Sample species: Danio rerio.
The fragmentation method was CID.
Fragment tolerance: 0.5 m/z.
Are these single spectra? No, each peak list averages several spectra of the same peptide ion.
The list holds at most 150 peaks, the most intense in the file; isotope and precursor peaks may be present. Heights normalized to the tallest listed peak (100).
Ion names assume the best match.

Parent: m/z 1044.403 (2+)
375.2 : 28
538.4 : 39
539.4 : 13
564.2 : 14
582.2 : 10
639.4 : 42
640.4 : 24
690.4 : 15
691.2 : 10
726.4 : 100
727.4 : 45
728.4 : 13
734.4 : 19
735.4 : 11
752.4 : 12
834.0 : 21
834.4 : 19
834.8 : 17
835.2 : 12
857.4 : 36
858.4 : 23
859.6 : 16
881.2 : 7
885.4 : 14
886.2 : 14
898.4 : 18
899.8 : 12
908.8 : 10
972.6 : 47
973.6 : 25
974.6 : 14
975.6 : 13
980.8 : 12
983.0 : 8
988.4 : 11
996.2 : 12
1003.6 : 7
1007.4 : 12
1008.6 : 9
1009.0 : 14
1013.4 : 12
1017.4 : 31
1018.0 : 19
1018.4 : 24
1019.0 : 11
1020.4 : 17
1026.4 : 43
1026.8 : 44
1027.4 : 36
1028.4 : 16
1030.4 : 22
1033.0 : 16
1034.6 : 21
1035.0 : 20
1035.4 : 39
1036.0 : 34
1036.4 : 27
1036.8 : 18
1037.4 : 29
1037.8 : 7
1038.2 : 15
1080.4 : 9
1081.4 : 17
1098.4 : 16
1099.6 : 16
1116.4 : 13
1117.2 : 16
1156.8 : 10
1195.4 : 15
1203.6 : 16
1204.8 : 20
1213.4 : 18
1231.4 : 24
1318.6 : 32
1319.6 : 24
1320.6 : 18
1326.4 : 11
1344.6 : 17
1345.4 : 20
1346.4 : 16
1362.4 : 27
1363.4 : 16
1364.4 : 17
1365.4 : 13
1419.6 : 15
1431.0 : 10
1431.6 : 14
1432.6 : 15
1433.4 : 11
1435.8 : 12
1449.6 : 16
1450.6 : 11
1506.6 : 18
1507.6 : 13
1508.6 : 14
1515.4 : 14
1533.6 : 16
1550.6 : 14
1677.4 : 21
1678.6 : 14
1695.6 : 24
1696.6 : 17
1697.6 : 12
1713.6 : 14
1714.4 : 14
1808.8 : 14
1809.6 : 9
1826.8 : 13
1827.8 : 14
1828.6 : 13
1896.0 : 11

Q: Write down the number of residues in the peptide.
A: Number of residues: 17.

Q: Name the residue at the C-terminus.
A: R = arginine.

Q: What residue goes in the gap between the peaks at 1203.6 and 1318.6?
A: The spacing of 115.0 matches aspartate (D), whose residue mass is 115.0.

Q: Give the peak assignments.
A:
375.2: y3
538.4: y4
539.4: y4 isotope
564.2: b4-H2O
582.2: b4
639.4: y5
726.4: y6
727.4: y6 isotope
834.0: y14^2+
857.4: y7
858.4: y7 isotope
885.4: b7
898.4: y15^2+
972.6: y8
973.6: y8 isotope
1035.4: prec-H2O^2+
1098.4: b9-H2O
1116.4: b9
1203.6: y10
1213.4: b10-H2O
1231.4: b10
1318.6: y11
1319.6: y11 isotope
1362.4: b11
1363.4: b11 isotope
1419.6: y12
1449.6: b12
1450.6: b12 isotope
1506.6: y13
1507.6: y13 isotope
1550.6: b13
1695.6: b14-H2O
1696.6: b14-H2O isotope
1713.6: b14
1714.4: b14 isotope
1826.8: b15
1827.8: b15 isotope

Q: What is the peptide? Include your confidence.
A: (+42.01)-SYEC(+57.02)STDC(+57.02)ADMSTYLSR, very strong

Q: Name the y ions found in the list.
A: y3, y4, y5, y6, y7, y8, y10, y11, y12, y13, y14 and y15.

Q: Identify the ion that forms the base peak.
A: m/z 726.4: y6, the last 6 residues (STYLSR), charge 1+.

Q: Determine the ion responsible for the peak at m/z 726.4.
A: The identity of the m/z 726.4 peak is y6: the last 6 residues (STYLSR), charge 1+.

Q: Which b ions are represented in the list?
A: b4, b7, b9, b10, b11, b12, b13, b14 and b15.